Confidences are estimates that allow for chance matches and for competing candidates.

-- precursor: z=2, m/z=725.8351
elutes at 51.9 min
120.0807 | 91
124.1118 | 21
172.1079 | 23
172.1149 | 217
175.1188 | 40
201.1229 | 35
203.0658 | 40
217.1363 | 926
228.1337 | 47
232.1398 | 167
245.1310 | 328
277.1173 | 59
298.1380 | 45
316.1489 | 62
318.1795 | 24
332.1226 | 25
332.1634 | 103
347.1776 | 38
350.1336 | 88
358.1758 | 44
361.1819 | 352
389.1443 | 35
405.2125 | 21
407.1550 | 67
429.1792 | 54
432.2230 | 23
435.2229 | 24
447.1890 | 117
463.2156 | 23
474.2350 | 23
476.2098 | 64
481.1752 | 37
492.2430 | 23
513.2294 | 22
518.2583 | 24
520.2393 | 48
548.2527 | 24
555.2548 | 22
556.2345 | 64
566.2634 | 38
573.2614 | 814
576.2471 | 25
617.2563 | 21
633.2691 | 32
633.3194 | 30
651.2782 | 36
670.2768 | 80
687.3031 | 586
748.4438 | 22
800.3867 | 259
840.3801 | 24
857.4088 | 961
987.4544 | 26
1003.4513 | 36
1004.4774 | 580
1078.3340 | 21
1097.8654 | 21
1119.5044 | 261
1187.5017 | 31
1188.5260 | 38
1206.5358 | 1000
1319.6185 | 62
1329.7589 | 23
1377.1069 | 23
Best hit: MLSDFGLNPDEGR
Estimated probability: 0.99
PTMs: none
Elemental formula: C61H95N17O22S
Precursor mass error: -0.1 ppm
Explained intensity: 89%
Cleavages seen: 12 of 12
Measured neutral mass: 1449.656 Da
Order not shown by the fragments: none
Peak assignments:
| m/z | ion |
|---|---|
| 175.1188 | y1 +R |
| 232.1398 | y2 +G |
| 361.1819 | y3 +E |
| 476.2098 | y4 +D |
| 573.2614 | y5 +P |
| 687.3031 | y6 +N |
| 800.3867 | y7 +L |
| 857.4088 | y8 +G |
| 1004.4774 | y9 +F |
| 1119.5044 | y10 +D |
| 1206.5358 | y11 +S |
| 1319.6185 | y12 +L |
| 245.1310 | b2 +ML |
| 332.1634 | b3 +S |
| 447.1890 | b4 +D |
| 651.2782 | b6 +FG |
| 555.2548 | y5-H2O |
| 556.2345 | y5-NH3 |
| 670.2768 | y6-NH3 |
| 840.3801 | y8-NH3 |
| 987.4544 | y9-NH3 |
| 1188.5260 | y11-H2O |
| 429.1792 | b4-H2O |
| 576.2471 | b5-H2O |
| 633.2691 | b6-H2O |
| 217.1363 | a2 |
| 201.1229 | int LS |
| 203.0658 | int SD |
| 228.1337 | int LN |
| 298.1380 | int LSD-H2O |
| 316.1489 | int LSD |
| 318.1795 | int FGL |
| 332.1226 | int SDF-H2O |
| 350.1336 | int SDF |
| 407.1550 | int SDFG |
| 432.2230 | int FGLN |
| 463.2156 | int LSDF |
| 120.0807 | F immonium |

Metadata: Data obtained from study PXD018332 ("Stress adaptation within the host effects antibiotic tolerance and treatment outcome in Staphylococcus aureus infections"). The sample was obtained from Staphylococcus aureus. Recorded for this sample: extract: insoluble protein fraction, trypsin digest. enzyme=trypsin. Data acquired on Q Exactive.